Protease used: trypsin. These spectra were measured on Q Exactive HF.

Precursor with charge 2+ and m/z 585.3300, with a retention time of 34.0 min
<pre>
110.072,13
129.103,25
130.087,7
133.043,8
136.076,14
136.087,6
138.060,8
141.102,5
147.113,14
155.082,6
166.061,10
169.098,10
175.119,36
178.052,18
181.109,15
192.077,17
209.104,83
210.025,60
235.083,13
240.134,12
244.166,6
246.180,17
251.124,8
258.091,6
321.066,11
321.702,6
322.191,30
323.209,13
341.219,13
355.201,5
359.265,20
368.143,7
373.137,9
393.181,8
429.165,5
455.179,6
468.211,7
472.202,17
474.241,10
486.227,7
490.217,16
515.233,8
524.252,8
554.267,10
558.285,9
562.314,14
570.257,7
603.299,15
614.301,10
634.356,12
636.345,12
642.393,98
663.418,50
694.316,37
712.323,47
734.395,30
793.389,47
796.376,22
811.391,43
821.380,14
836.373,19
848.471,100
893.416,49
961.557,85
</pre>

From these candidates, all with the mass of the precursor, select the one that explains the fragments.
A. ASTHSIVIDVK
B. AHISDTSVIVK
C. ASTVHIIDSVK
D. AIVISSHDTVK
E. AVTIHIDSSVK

B
Matched b and y ions stand at 2 for A, 10 for B, 2 for C, 2 for D and 2 for E.

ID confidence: high
Peaks accounted for: 147.11 (y1); 246.18 (y2); 359.27 (y3); 848.47 (y8); 961.56 (y9); 209.10 (b2); 322.19 (b3); 524.25 (b5); 712.32 (b7); 811.39 (b8); 129.10 (y1-H2O); 130.09 (y1-NH3); 694.32 (b7-H2O); 793.39 (b8-H2O); 181.11 (a2); 110.07 (imm H)